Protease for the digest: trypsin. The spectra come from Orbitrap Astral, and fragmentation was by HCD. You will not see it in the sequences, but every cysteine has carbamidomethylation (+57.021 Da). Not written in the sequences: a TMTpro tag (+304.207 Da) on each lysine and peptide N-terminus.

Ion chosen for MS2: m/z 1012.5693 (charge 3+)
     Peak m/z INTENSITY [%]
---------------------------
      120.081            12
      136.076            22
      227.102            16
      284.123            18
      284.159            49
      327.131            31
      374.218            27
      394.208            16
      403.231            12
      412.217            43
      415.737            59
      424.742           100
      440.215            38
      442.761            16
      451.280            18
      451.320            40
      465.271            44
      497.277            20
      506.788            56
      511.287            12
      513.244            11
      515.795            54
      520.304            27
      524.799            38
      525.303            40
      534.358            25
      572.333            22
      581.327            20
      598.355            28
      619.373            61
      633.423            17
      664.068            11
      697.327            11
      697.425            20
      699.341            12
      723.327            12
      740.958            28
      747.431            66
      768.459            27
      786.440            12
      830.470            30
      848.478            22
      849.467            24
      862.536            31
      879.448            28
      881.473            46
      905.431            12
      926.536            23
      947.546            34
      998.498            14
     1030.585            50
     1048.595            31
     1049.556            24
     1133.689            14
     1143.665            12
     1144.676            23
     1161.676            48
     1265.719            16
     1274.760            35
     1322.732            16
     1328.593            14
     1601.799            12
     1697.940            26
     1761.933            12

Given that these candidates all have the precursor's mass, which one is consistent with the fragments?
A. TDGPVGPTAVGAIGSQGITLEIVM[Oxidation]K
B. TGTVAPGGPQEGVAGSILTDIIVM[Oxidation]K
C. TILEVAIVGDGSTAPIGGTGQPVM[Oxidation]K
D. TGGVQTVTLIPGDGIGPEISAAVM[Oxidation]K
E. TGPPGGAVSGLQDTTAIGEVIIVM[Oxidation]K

D
Ion matches (b and y): 3 for A, 3 for B, 3 for C, 17 for D and 3 for E.

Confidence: firm, 99%
Assigned peaks: int(GPE) = 284.123; int(PGDG) = 327.131; int(PGDGI) = 440.215; y1 = 451.320; b3 = 520.304; y2-CH4SO = 534.358; y2-NH3 = 581.327; y2 = 598.355; b4 = 619.373; y3-CH4SO = 633.423; y3 = 697.425; b5 = 747.431; y4 = 768.459; b6-H2O = 830.470; b6 = 848.478; y15-CH4SO^2+ = 849.467; y6-CH4SO = 862.536; y15^2+ = 881.473; y6 = 926.536; b7 = 947.546; b8-H2O = 1030.585; b8 = 1048.595; a9 = 1133.689; b9-H2O = 1143.665; b9 = 1161.676; y9 = 1265.719; b10 = 1274.760; y10 = 1322.732; y15-CH4SO = 1697.940; y15 = 1761.933